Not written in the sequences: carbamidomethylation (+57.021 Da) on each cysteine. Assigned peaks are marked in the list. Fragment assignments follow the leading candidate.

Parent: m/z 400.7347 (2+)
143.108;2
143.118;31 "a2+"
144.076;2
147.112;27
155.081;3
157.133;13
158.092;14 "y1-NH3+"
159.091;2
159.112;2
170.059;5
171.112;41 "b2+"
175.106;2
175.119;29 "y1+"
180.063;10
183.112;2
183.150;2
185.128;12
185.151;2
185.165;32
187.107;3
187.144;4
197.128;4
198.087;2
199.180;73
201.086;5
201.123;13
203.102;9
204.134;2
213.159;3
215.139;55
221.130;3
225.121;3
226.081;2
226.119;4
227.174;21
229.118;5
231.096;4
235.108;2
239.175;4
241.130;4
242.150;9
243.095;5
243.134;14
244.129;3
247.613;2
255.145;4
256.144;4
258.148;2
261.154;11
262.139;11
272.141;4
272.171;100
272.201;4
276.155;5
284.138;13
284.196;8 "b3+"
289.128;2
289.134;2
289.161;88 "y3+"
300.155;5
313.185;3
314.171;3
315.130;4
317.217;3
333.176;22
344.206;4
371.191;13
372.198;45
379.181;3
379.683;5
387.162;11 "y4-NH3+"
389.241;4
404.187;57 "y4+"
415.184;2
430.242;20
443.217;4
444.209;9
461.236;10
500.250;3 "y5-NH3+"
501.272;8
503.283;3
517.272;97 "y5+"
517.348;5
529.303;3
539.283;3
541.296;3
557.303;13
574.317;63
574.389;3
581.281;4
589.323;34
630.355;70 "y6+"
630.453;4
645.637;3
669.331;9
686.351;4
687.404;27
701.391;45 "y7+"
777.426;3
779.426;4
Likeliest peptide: VAIIDGGR (0.99)
Elemental formula: C34H61N11O11 | Calculated mass: 799.4552 Da | Precursor mass error: -0.4 ppm | Intensity explained: 36% | Protein: ATP-binding protein (B9G79_17600, A0A1Z3NCQ8) | Taxon: Bdellovibrio bacteriovorus | Observed mass: 799.455 Da

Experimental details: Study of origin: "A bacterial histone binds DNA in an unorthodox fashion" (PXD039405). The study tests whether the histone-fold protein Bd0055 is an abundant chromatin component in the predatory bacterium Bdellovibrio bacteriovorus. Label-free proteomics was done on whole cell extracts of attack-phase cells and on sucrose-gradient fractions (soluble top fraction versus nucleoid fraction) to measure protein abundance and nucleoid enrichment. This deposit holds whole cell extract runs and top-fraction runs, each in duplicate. Experimental condition: organism: Bdellovibrio bacteriovorus; material: cells; extract: whole cell extract; method: Q Exactive, HCD, 120 min gradient. Proteins were digested with trypsin. Ions fragmented via HCD.